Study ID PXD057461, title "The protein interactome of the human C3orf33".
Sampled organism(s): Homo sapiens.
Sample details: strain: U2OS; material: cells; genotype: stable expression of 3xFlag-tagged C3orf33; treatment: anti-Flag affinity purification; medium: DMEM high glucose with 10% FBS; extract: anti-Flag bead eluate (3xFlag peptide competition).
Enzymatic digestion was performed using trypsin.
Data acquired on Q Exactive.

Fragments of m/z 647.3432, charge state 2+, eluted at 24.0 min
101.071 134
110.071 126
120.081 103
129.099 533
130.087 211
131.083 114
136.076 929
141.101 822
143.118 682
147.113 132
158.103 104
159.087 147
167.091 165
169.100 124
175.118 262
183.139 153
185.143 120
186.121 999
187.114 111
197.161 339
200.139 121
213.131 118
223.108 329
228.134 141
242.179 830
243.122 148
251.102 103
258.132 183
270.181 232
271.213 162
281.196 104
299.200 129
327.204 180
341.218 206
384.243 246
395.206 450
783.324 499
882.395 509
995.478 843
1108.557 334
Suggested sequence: [Carbamidomethyl]-KLLVGSEDYGR
Confidence in the match: toss-up
Other possibilities: K[Carbamidomethyl]LLVGSEDYGR (toss-up)
The site of the modification is ambiguous.
Fragment annotation (top candidate):
136.08  Y immonium
175.12  y1
186.12  b1
270.18  LVG internal
271.21  a2
281.20  b2-H2O
395.21  y3
783.32  y7
882.40  y8
995.48  y9
1108.56  y10